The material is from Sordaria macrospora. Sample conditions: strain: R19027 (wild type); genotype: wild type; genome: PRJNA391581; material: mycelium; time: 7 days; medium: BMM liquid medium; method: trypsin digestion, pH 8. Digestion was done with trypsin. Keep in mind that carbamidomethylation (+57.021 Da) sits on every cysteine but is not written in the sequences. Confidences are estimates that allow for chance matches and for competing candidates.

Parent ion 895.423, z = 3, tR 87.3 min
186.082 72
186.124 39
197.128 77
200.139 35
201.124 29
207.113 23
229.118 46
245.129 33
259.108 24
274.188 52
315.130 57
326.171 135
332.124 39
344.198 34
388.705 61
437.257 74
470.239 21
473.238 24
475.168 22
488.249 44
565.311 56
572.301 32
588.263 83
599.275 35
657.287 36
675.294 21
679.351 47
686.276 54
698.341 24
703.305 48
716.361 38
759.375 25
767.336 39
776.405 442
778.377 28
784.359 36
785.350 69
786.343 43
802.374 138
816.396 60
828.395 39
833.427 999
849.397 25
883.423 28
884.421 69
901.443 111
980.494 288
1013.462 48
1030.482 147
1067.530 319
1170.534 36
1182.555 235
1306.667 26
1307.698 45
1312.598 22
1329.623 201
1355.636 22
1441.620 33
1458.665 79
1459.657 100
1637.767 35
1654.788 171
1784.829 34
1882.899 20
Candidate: NAESGPFVVEPVEFDSFGPNQYVR
Estimated probability: 0.99
Calculated mass: 2683.2554 Da | Backbone bonds with an ion: 15 of 23 | Species: Sordaria macrospora | Precursor neutral mass: 2683.247 Da | Order not shown by the fragments: N1-E3, S4-F7, P11-V12, Q21-Y22, V23-R24
Explained peaks: [(274.188, "y2"), (565.311, "y4"), (679.351, "y5"), (776.405, "y6"), (388.705, "y6^2+"), (833.427, "y7"), (980.494, "y8"), (1067.530, "y9"), (1182.555, "y10"), (1329.623, "y11"), (1458.665, "y12"), (1654.788, "y14"), (1882.899, "y16"), (315.130, "b3"), (703.305, "b7"), (802.374, "b8"), (901.443, "b9"), (1030.482, "b10"), (759.375, "y6-NH3"), (816.396, "y7-NH3"), (1312.598, "y11-NH3"), (1637.767, "y14-NH3"), (686.276, "b7-NH3"), (784.359, "b8-H2O"), (785.350, "b8-NH3"), (883.423, "b9-H2O"), (884.421, "b9-NH3"), (1013.462, "b10-NH3"), (197.128, "internal-PV"), (201.124, "internal-VE-CO"), (229.118, "internal-VE"), (245.129, "internal-PF"), (326.171, "internal-VEP"), (344.198, "internal-PFV"), (473.238, "internal-PVEF"), (588.263, "internal-PVEFD"), (675.294, "internal-PVEFDS"), (1459.657, "y12 M+1")]